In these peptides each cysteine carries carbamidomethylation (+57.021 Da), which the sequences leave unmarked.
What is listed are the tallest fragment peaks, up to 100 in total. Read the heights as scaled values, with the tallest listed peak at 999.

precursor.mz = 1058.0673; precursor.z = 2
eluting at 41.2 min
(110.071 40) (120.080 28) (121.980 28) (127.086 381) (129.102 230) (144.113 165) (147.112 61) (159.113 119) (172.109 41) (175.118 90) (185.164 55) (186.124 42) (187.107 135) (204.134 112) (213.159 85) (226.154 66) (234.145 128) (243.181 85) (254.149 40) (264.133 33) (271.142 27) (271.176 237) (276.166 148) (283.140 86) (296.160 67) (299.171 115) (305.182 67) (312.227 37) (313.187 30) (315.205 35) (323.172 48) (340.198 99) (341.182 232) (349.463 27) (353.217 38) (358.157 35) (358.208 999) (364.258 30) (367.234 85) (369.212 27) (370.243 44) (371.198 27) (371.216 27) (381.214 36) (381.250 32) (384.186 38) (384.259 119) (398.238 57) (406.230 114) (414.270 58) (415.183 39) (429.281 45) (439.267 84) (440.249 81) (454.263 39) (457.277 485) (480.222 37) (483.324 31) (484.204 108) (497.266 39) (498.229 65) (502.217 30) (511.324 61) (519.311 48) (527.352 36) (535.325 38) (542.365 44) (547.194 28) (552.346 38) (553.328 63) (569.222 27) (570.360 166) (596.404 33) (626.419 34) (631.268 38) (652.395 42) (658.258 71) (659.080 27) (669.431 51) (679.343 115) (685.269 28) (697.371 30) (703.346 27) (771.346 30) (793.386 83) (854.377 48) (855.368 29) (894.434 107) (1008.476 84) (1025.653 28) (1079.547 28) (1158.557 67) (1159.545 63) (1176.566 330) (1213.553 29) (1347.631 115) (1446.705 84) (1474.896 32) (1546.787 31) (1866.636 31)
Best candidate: (+43.01)-SVKVIVVGNPANTNCLTASK
Probability: 80%
Runners-up: SVK(+43.01)VIVVGNPANTNCLTASK, 15%
Protein: Malate dehydrogenase, cytoplasmic (MDH1, P40925)
Precursor neutral mass: 2114.120 Da
Fragment matches, taking the likeliest candidate: 358.208: b3, 457.277: b4, 1176.566: y11, 341.182: b3-NH3, 129.102: y1-H2O, 570.360: b5, 234.145: y2, 679.343: y6, 1347.631: y13, 406.230: y4, 894.434: y8, 340.198: b3-H2O, 283.140: int(NPA), 213.159: int(VI), 1008.476: y9, 1446.705: y14, 439.267: b4-H2O, 793.386: y7, 440.249: b4-NH3, 658.258: int(PANTNC), 305.182: y3, 1158.557: y11-H2O, 498.229: int(PANTN), 553.328: b5-NH3, 1159.545: y11-NH3, 147.112: y1, 185.164: int(VI-CO), 669.431: b6, 519.311: y5, 429.281: a4, 542.365: a5, 552.346: b5-H2O, 384.186: int(PANT), 312.227: int(VIV), 271.142: int(VGN)

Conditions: The sample derives from Homo sapiens. Conditions of this sample: clinical group: histologically normal; time: adult; material: CD4+ T cells; extract: SDS-PAGE gel protein fractionation; method: gel fractionation, LTQ Orbitrap Velos; fraction: 07. The proteins were cleaved with trypsin. Fragmentation used: HCD.